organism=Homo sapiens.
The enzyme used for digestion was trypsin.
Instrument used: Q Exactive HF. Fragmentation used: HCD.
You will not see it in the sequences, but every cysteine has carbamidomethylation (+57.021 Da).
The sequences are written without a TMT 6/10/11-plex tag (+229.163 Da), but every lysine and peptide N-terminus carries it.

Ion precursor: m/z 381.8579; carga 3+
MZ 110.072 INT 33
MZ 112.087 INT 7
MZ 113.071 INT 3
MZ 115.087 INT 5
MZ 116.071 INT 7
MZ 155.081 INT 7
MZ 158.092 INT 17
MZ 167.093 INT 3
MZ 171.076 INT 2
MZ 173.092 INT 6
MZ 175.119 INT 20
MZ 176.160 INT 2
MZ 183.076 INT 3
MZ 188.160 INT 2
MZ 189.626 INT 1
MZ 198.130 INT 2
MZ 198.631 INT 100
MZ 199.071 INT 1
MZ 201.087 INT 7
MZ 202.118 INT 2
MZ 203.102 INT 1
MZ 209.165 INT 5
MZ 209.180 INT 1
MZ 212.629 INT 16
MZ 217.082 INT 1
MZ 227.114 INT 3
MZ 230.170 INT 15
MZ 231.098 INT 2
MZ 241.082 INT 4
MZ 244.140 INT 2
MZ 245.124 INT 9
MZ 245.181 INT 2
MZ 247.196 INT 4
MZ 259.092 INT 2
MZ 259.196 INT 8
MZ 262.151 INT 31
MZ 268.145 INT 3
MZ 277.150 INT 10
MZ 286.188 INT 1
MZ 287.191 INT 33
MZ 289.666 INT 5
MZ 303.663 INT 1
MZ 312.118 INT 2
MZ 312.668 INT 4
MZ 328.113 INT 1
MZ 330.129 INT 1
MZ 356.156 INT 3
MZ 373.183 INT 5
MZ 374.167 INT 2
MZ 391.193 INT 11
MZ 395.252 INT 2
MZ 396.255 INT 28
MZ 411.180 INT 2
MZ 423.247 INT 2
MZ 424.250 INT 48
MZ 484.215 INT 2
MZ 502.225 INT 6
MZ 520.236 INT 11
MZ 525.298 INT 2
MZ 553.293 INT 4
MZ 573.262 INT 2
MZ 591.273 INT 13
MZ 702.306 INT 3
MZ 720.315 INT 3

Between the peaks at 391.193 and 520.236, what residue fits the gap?
Gap 129.043: glutamate (E), residue mass 129.043.

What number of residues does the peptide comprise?
It has 8 residues.

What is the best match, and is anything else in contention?
GHEAEESR
ID confidence: confident
Other candidates: -

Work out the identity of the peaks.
{"110.072": "immonium H", "112.087": "immonium R-NH3", "158.092": "y1-NH3+", "173.092": "internal-EA-CO", "175.119": "y1+", "183.076": "internal-EA-H2O", "199.071": "internal-ES-H2O", "201.087": "internal-EA", "212.629": "b2++", "217.082": "internal-ES", "230.170": "cleaved tag", "231.098": "internal-EE-CO", "241.082": "internal-EE-H2O", "244.140": "y2-H2O+", "245.124": "y2-NH3+", "259.092": "internal-EE", "259.196": "a1+", "262.151": "y2+", "268.145": "b3-H2O++", "277.150": "b3++", "287.191": "b1+", "303.663": "b4-H2O++", "312.118": "internal-EAE-H2O", "312.668": "b4++", "330.129": "internal-EAE", "373.183": "y3-H2O+", "374.167": "y3-NH3+", "391.193": "y3+", "396.255": "a2+", "424.250": "b2+", "502.225": "y4-H2O+", "520.236": "y4+", "525.298": "a3+", "553.293": "b3+", "573.262": "y5-H2O+", "591.273": "y5+", "702.306": "y6-H2O+", "720.315": "y6+"}

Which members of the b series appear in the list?
b1, b2, b3 and b4.

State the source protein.
Oxysterol-binding protein 1 (OSBP, P22059), residues 670 to 677.